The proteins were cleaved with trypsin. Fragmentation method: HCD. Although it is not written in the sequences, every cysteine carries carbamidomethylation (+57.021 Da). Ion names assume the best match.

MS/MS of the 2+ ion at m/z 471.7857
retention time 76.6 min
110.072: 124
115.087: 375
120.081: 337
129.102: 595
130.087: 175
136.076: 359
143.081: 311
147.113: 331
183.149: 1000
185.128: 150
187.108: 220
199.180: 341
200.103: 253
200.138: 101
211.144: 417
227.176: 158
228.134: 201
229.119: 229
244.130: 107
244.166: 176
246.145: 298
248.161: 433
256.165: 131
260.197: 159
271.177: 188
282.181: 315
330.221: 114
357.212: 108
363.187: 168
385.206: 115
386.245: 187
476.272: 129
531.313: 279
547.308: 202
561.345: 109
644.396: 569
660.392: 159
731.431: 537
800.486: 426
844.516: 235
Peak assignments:
147.11 → y1 +K
260.20 → y2 +I
531.31 → y5 +GDV
644.40 → y6 +L
800.49 → y8 +GV
143.08 → b2 +AA
200.10 → b3 +G
129.10 → y1-H2O
130.09 → y1-NH3
115.09 → a2
228.13 → int. AGV
385.21 → int. VLGD
Potential peptides: {"AAGVLGDVIK": 0.95}
Error: +2.4 ppm
Neutral mass: 941.557 Da
Peptide ends: one end was not made by the enzyme